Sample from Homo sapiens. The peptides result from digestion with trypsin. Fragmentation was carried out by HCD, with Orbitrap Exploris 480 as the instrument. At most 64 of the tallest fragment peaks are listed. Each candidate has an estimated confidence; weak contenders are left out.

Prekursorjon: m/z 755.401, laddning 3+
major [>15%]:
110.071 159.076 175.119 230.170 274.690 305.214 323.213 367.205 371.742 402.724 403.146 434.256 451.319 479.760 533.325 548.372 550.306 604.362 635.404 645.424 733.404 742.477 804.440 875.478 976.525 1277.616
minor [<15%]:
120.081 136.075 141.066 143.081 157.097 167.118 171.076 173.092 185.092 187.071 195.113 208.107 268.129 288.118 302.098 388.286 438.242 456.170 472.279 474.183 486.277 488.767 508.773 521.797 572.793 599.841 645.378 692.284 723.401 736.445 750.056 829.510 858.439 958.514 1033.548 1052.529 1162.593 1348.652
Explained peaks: 645.424 [y3], 548.372 [y2], 742.477 [y4], 323.213 [y3++], 804.440 [b5], 875.478 [b6], 733.404 [b4], 371.742 [y4++], 451.319 [y1], 274.690 [y2++], 434.256 [b1], 533.325 [b2], 305.214 [tag ion], 976.525 [b7], 604.362 [b3], 403.146 [int(TGED)], 1277.616 [b10], 159.076 [int(TG)], 187.071 [int(GE)], 157.097 [int(SP-CO)], 1033.548 [b8], 185.092 [int(SP)], 195.113 [int(PP)], 141.066 [int(TG-H2O)], 1162.593 [b9], 288.118 [int(TGE)], 958.514 [b7-H2O], 302.098 [int(GED)], 167.118 [int(PP-CO)], 1348.652 [b11], 143.081 [int(AA)], 829.510 [y5], 173.092 [int(AT)]
Top hit: (tmtpro)-EVAEAATGEDASSPPPK(tmtpro) - 0.99
Modifications: a TMTpro tag on the N-terminus and a TMTpro tag on K17
Elemental formula: C85[13C]14H160N20[15N]4O35
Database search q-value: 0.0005
From protein: Synaptic vesicle membrane protein VAT-1 homolog (VAT1, Q99536)
Organism: Homo sapiens
Measured neutral mass: 2263.181 Da
Order not fixed by the main ion series: none